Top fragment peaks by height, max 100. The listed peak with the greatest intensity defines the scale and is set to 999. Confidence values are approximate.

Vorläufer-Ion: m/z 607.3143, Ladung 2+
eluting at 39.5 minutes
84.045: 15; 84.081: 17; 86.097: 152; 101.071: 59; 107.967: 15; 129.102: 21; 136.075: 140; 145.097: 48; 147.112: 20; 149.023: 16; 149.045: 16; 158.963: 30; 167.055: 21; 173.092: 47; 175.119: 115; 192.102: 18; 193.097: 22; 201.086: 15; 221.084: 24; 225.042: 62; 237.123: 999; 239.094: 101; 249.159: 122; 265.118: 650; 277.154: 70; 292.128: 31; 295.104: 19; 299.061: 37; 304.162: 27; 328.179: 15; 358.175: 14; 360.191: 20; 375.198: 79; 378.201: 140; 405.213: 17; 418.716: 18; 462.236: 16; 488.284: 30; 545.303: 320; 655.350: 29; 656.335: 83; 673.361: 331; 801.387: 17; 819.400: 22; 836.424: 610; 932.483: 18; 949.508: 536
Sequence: none found
Measured neutral mass: 1212.614 Da

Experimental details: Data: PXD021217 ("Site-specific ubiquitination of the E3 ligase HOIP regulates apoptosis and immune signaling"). organism=Homo sapiens. Experimental condition: strain: HEK293T; material: cells; extract: GST-linear TUBE pulldown, in-gel tryptic digest. Peptides were produced with trypsin as the protease. Instrument and fragmentation method: Q Exactive, HCD.